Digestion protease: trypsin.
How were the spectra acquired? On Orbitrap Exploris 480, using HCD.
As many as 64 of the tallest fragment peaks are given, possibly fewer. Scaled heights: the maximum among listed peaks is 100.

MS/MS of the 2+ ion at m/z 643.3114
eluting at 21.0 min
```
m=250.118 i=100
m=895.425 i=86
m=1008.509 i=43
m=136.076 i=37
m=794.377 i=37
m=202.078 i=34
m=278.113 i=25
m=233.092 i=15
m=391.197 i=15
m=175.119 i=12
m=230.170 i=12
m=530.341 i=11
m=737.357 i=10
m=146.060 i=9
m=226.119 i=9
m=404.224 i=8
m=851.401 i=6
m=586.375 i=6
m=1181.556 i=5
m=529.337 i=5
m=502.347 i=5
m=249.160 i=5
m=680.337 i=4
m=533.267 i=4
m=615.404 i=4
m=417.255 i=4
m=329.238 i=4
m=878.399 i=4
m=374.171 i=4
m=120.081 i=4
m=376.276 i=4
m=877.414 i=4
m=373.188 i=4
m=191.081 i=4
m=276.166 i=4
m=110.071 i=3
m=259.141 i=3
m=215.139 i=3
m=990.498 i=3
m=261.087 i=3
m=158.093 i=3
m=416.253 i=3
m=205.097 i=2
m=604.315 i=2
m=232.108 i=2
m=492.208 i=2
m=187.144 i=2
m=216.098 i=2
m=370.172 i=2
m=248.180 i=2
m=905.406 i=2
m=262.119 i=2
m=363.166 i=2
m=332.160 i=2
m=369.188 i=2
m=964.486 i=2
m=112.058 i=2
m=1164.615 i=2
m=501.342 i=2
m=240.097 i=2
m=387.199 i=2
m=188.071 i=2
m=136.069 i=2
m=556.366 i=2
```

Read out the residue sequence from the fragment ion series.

Given a precursor m/z of 643.3114 and a charge of 2+, the neutral mass equals 1284.608 Da.

Stepping through the y ions from the C-terminus, beginning from water plus a proton (19.018):
y1 175.119: +156.101 = R
y2 276.166: +101.047 = T
y3 404.224: +128.058 = Q
y4 533.267: +129.043 = E
y5 680.337: +147.070 = F
y6 737.357: +57.020 = G
y7 794.377: +57.020 = G
y8 895.425: +101.048 = T
y9 1008.509: +113.084 = L/I
Delta (MH+ - last y): 277.11 = a gap (could be N + Y, in either order)

Stepping through the b ions from the N-terminus, beginning from a proton (1.007):
b2 278.113: +277.106 = a gap (could be N + Y, in either order)
b3 391.197: +113.084 = L/I

Result: [277.106 Da]LTGGFEQTR, incomplete where a mass is shown. Any L could be I.

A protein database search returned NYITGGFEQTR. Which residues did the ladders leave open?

The gap of 277.106 is NY, calculated 277.106.
Its calculated mass is 1284.610 Da, and the precursor gives 1284.608.

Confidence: almost certain, 99%
Peak labels: imm(F) (120.081) | imm(Y) (136.076) | y1-17 (158.093) | y1 (175.119) | int(IT-28) (187.144) | int(GF) (205.097) | int(IT) (215.139) | int(TGG) (216.098) | a2 (250.118) | y2-17 (259.141) | b2-17 (261.087) | int(GGF) (262.119) | y2 (276.166) | b2 (278.113) | y5-17^2 (332.160) | int(TGGF) (363.166) | b3-18 (373.188) | b3-17 (374.171) | y3-17 (387.199) | b3 (391.197) | y3 (404.224) | y4 (533.267) | y5 (680.337) | y6 (737.357) | y7 (794.377) | y8-18 (877.414) | y8-17 (878.399) | y8 (895.425) | y9-18 (990.498) | y9 (1008.509)